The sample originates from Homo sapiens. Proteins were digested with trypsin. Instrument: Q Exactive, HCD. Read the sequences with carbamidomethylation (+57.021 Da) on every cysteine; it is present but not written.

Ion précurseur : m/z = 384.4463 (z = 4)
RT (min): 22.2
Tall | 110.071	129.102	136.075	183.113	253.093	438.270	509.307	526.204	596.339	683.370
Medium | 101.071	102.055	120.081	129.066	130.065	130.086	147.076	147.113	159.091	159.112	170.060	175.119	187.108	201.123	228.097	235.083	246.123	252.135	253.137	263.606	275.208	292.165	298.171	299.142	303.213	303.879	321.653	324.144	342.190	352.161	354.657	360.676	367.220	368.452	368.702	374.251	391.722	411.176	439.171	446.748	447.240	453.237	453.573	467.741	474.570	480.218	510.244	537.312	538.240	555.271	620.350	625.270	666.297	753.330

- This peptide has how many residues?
  The peptide has 13 residues.

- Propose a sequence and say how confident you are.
  SWHDVQVSSAYKK (99%)

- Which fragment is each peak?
  101.071 [imm(Q)], 110.071 [imm(H)], 129.102 [y1-H2O], 130.086 [y1-NH3], 136.075 [imm(Y)], 147.113 [y1], 159.091 [imm(W)], 159.112 [int(VS-CO)], 187.108 [int(VS)], 246.123 [a2], 253.093 [int(HD)], 263.606 [b4^2+], 275.208 [y2], 292.165 [int(YK)], 324.144 [int(WH)], 342.190 [y6^2+], 352.161 [int(HDV)], 391.722 [y7^2+], 411.176 [b3], 438.270 [y3], 439.171 [int(WHD)], 446.748 [y8-H2O^2+], 447.240 [y8-NH3^2+], 480.218 [int(HDVQ)], 509.307 [y4], 526.204 [b4], 538.240 [int(WHDV)], 596.339 [y5], 625.270 [b5], 683.370 [y6], 753.330 [b6]